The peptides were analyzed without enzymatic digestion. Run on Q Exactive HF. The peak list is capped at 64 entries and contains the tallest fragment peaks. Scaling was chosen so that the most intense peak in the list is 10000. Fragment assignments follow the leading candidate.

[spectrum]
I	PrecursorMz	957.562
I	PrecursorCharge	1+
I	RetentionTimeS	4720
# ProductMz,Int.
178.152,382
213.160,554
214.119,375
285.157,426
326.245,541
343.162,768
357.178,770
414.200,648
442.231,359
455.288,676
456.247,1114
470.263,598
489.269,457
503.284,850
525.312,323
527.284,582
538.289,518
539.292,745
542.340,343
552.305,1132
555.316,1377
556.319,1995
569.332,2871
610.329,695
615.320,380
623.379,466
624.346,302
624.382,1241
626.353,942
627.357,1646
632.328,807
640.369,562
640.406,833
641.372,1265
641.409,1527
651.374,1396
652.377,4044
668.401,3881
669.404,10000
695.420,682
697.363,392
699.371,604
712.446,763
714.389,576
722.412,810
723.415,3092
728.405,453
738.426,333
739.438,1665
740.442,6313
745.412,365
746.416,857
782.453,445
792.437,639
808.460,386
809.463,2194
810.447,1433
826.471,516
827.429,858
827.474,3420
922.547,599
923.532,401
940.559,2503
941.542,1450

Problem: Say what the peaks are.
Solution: [(503.284, "y5"), (632.328, "y6"), (745.412, "y7"), (213.160, "b2"), (326.245, "b3"), (455.288, "b4"), (569.332, "b5"), (668.401, "b6"), (739.438, "b7"), (826.471, "b8"), (552.305, "b5-NH3"), (651.374, "b6-NH3"), (722.412, "b7-NH3"), (808.460, "b8-H2O"), (640.406, "a6"), (285.157, "internal-NVA"), (343.162, "internal-ENV"), (357.178, "internal-IEN"), (414.200, "internal-ENVA"), (456.247, "internal-IENV"), (470.263, "internal-LIEN")]

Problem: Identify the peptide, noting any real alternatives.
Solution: VLIENVASL
Conf.: near certain

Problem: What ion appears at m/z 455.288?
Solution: That's b4 at m/z 455.288, in other words the first 4 residues (VLIE), charge 1+.

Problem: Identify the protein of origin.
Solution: Glutathione peroxidase 2 (GPX2, P18283), residues 31 to 39.

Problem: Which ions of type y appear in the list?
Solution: y5, y6 and y7.

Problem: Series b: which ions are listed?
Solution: b2, b3, b4, b5, b6, b7 and b8.